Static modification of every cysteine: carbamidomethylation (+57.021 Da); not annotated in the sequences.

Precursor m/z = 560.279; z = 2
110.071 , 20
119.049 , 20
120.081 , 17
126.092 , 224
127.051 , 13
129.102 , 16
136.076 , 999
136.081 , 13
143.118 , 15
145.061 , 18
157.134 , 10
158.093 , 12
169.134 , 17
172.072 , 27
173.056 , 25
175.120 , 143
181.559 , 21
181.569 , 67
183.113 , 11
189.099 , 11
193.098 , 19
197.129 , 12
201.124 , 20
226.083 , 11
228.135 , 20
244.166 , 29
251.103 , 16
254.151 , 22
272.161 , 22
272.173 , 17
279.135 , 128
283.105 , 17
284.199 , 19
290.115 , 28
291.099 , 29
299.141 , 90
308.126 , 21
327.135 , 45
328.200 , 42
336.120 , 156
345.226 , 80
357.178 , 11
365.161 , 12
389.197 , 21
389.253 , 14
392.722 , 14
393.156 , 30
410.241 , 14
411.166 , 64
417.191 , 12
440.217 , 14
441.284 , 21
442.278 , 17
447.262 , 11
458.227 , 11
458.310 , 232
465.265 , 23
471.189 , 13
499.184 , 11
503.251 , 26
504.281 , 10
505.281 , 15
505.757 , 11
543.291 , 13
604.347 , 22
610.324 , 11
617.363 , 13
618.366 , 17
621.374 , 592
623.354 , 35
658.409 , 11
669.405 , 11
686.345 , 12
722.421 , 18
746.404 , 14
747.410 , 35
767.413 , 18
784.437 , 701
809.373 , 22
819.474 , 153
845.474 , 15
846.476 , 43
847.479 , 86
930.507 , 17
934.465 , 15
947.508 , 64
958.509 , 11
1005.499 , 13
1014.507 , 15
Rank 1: DGYYYLK[+42.0106]R
Probability correct: 99%
Close rivals: none close
Species: Saccharomyces cerevisiae | Neutral mass: 1118.543 Da
Marked peaks:
136.076: imm(Y)
784.437: y5
621.374: y4
458.310: y3
126.092: imm(K(ac)-NH3)
336.120: b3
175.120: y1
299.141: int YY-CO
345.226: y2
947.508: y6
327.135: int YY
328.200: y2-NH3
173.056: b2
604.347: y4-NH3
441.284: y3-NH3
308.126: a3
284.199: int LK[+42.0106]
145.061: a2
767.413: y5-NH3
143.118: imm(K(ac))
392.722: y5 2+
440.217: int YYL
471.189: a4
158.093: y1-NH3
499.184: b4
610.324: int YYLK[+42.0106]
447.262: int YLK[+42.0106]

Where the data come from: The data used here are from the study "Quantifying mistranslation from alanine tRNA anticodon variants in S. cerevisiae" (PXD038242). The sample was taken from Saccharomyces cerevisiae. Bead-beating lysis, reduction/alkylation, LysC digestion (or Sulfo-NHS acetylation plus trypsin for Lys variants), C18 stage-tip desalting; C18 nanoLC 95-min gradient, Orbitrap Eclipse data-dependent HCD MS/MS. Recorded for this sample: material: cells; medium: medium lacking leucine and uracil. The digestion used trypsin. MS2 spectra: HCD, acquired on Orbitrap Eclipse.